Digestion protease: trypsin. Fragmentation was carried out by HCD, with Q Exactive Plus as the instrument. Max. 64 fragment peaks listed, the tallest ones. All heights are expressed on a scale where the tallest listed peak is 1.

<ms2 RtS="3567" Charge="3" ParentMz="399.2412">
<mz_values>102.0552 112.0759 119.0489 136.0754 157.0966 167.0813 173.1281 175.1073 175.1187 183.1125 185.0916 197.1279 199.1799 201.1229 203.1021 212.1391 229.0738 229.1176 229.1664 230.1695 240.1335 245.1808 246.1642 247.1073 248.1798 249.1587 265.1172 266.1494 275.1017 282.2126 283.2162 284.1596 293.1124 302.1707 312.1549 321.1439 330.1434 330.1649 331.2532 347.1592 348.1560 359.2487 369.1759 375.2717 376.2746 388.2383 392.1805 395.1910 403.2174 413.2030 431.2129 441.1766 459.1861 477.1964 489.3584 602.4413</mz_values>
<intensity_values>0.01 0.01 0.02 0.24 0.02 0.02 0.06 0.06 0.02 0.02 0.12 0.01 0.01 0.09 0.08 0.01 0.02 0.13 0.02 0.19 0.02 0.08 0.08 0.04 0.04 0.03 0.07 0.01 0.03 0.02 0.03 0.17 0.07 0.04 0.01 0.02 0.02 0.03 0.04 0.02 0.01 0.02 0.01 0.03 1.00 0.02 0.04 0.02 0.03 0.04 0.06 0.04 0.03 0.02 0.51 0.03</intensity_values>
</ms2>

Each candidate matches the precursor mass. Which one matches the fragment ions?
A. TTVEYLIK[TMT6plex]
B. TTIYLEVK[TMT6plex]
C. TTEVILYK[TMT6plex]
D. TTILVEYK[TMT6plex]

Candidate A, TTVEYLIK[TMT6plex].

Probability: 99%
Ions assigned: y1 = 376.2746, y2 = 489.3584, y2++ = 245.1808, y3 = 602.4413, b2 = 203.1021, b3 = 302.1707, b4 = 431.2129, y1-NH3 = 359.2487, b2-H2O = 185.0916, b3-H2O = 284.1596, b4-H2O = 413.2030, a2 = 175.1073, a4 = 403.2174, TV-CO internal = 173.1281, TV-H2O internal = 183.1125, TV internal = 201.1229, VE internal = 229.1176, EY-CO internal = 265.1172, EY-H2O internal = 275.1017, EY internal = 293.1124, TVE-H2O internal = 312.1549, TVE internal = 330.1649, VEY internal = 392.1805, imm E = 102.0552, imm Y = 136.0754, whole tag = 230.1695